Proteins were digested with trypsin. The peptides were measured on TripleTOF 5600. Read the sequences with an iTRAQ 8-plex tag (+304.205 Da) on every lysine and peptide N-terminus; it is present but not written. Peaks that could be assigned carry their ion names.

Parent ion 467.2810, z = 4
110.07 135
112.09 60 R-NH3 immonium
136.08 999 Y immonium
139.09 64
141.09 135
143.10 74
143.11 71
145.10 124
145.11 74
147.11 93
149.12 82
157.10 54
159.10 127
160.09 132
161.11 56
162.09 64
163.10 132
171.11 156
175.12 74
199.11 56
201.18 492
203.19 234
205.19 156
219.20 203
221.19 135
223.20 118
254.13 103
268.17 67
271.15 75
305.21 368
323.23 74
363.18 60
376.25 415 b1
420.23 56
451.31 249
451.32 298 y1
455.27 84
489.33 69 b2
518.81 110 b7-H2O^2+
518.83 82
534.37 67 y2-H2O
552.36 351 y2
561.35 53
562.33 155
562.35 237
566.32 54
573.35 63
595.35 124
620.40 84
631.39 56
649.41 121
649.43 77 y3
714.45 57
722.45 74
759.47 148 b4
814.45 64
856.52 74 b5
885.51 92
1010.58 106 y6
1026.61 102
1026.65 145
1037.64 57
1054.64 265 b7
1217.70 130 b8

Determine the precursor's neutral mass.
With 1.00728 as the proton mass, (m/z − 1.00728) × 4 = 1865.095 Da.

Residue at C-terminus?
It is lysine (K).

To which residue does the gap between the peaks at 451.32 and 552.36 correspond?
The spacing comes out at 101.04. That corresponds to threonine (T), residue mass 101.05.

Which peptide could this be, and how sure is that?
ALNRPPTYPTK (99%)

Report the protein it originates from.
Eukaryotic translation initiation factor 5 (EIF5, A0ABI7X9P6), residues 45 to 55.

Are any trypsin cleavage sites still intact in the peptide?
Count: 0.

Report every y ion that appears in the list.
y1, y2, y3 and y6.